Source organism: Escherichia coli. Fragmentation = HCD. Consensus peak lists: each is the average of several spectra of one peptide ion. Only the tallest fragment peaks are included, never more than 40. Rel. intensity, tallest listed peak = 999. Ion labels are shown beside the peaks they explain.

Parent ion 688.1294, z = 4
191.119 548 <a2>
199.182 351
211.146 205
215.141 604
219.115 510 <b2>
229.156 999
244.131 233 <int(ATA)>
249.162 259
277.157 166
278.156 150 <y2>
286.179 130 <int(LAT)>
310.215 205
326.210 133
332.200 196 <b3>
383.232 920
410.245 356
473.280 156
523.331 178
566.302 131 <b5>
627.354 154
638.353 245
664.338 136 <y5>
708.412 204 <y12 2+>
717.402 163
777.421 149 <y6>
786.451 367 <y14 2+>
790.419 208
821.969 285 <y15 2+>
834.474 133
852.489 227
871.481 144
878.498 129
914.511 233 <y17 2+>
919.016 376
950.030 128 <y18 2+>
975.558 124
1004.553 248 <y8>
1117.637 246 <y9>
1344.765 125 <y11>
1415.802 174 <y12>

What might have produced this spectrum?
AFLYALATAGQAGVANLLNLIEKEMK
Chance of being right: 0.99

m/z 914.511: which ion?
m/z 914.511 is identified as y17 2+, representing the last 17 residues (GQAGVANLLNLIEKEMK), charge 2+.